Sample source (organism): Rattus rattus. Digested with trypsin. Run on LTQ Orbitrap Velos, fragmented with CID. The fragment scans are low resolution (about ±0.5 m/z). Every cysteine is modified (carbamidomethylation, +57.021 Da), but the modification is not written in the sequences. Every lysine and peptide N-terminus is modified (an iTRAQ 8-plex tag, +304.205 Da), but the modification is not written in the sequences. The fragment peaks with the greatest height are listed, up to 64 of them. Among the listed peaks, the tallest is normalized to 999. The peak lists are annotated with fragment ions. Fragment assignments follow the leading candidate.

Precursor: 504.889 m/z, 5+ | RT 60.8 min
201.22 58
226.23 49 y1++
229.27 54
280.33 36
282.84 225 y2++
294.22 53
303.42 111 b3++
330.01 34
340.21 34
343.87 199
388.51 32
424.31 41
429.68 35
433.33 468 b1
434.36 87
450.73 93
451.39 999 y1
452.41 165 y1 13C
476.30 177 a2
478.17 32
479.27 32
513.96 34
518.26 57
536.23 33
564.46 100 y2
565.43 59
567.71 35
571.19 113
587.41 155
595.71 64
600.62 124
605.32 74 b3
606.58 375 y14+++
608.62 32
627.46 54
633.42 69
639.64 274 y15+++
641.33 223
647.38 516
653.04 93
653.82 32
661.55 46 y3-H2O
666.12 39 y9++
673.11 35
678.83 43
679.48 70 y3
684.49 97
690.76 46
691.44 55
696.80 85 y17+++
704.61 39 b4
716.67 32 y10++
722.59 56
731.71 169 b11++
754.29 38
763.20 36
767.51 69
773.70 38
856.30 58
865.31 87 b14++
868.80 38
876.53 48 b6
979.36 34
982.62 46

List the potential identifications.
{"QATVGDVNTDRPGLLDLK": "99%"}

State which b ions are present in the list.
b1, b3, b4, b6, b11 and b14.

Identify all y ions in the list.
y1, y2, y3, y9, y10, y14, y15 and y17.

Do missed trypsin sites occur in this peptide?
It has none.

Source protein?
Acyl-CoA-binding protein (Dbi, P11030, Rattus norvegicus), residues 34 to 51 (other genes whose proteins hold it: 2).